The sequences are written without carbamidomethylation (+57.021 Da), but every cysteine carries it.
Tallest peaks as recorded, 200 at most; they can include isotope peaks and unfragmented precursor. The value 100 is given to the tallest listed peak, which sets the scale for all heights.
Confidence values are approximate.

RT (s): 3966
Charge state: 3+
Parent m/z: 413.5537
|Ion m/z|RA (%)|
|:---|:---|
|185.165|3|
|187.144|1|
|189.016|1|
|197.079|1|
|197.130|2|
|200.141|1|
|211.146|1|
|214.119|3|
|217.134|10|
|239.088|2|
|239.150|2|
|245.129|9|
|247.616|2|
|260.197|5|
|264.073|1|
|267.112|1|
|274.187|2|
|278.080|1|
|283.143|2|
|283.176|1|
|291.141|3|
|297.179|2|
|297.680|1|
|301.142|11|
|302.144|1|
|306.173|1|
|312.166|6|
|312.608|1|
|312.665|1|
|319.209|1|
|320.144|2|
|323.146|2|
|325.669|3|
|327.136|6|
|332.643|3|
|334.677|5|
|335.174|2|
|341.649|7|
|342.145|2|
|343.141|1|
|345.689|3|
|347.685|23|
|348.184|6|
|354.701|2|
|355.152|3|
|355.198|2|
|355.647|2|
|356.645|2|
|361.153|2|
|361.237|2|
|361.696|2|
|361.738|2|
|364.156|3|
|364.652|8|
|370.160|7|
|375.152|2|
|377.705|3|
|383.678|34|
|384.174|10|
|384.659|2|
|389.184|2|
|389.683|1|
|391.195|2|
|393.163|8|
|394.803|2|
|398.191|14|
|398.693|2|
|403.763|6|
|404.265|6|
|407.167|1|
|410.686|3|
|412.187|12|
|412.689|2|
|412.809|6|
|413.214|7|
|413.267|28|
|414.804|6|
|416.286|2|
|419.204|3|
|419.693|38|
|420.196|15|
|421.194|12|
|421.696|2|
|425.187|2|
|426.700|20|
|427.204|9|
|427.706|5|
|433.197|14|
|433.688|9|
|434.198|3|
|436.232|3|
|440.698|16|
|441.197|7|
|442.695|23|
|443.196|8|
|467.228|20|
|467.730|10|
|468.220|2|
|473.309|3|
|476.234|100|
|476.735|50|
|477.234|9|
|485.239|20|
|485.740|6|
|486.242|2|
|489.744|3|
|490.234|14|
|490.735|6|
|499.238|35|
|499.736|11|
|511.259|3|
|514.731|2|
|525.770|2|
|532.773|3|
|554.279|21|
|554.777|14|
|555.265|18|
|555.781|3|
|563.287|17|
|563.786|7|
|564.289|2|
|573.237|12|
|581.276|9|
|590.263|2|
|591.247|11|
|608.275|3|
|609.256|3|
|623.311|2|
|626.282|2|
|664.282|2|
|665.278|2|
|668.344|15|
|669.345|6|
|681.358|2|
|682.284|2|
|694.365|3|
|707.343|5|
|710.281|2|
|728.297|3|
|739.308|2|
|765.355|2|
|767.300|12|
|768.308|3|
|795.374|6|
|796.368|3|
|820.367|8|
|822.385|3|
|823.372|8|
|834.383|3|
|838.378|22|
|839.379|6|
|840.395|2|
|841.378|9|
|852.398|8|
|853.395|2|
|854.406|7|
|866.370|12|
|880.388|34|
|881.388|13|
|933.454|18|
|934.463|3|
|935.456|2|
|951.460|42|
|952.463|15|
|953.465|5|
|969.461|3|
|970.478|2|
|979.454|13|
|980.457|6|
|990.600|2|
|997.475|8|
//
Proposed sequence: IGVPFVDGGVIK and a calcium ion in place of two protons (+37.947 Da), position not fixed by the fragments
Match probability: 90%
Interpreted peaks: 214.119: GGV internal, 260.197: y2, 416.286: y4, 473.309: y5, 476.234: y9-18^2, 476.735: y9-18^2 isotope, 477.234: y9-18^2 2nd isotope, 485.239: y9^2, 485.740: y9^2 isotope, 486.242: y9^2 2nd isotope, 525.770: y10-18^2, 554.279: y11-18^2, 554.777: y11-18^2 isotope, 563.287: y11^2, 563.786: y11^2 isotope, 564.289: y11^2 2nd isotope, 608.275: y6-18, 609.256: y6-17, 626.282: y6, 707.343: y7-18, 795.374: a8, 823.372: b8, 852.398: a9, 853.395: a9 isotope, 854.406: y8-18, 880.388: b9, 881.388: b9 isotope, 951.460: y9-18, 952.463: y9-18 isotope, 953.465: y9-18 2nd isotope, 969.461: y9, 979.454: b10, 980.457: b10 isotope

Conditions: Sample conditions: organism: Escherichia coli prey with Bdellovibrio bacteriovorus predator; strain: B. bacteriovorus HD100 Δbd0875 on E. coli S17-1; material: empty bdelloplasts enriched by Percoll gradient; genotype: predator deletion of bd0875 (MIDAS adhesin). Digestion was done with trypsin. Setup: Q Exactive, HCD.